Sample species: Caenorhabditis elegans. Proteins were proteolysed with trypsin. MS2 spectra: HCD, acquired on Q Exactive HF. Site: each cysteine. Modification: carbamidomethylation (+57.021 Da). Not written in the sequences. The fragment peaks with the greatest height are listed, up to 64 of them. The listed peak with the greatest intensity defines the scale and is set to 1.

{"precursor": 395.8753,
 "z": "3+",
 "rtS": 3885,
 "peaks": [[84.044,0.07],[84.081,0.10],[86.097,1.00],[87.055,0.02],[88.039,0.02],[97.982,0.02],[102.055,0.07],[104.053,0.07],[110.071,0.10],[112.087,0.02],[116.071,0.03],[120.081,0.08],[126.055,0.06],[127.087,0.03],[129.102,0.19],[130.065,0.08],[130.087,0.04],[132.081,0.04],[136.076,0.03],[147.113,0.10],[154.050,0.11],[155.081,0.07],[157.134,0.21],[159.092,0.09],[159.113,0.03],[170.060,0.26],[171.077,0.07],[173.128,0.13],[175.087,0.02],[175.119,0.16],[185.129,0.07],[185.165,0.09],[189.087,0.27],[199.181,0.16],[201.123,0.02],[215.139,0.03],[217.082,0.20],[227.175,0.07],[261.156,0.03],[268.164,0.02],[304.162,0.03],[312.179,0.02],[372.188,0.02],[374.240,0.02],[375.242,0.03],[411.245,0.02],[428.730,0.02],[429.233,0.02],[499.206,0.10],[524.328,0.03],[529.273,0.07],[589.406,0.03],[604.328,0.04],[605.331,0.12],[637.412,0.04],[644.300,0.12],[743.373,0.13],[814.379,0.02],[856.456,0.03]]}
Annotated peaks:
147.113	y1+
529.273	y5+
644.300	y6+
743.373	y7+
372.188	y7++
856.456	y8+
428.730	y8++
217.082	b2+
129.102	y1-H2O+
130.087	y1-NH3+
189.087	a2+
199.181	IL-CO internal
227.175	IL internal
429.233	LVDT internal
84.044	E-H2O immonium
84.081	K-NH3 immonium
86.097	L/I immonium
88.039	D immonium
102.055	E immonium
110.071	H immonium
Sequence: SEILVDTHGSK
How sure: 99%
Other contenders: none found
Modifications: none
Calculated mass: 1184.6037 Da
Precursor error: +0.3 ppm
Bond coverage: 6 of 10
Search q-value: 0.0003
Source protein: 3-hydroxyisobutyryl-CoA hydrolase, mitochondrial (hach-1, Q19278)
Location: 34-44
Observed mass: 1184.604 Da
Order not shown by the fragments: S1-E2, T7-S10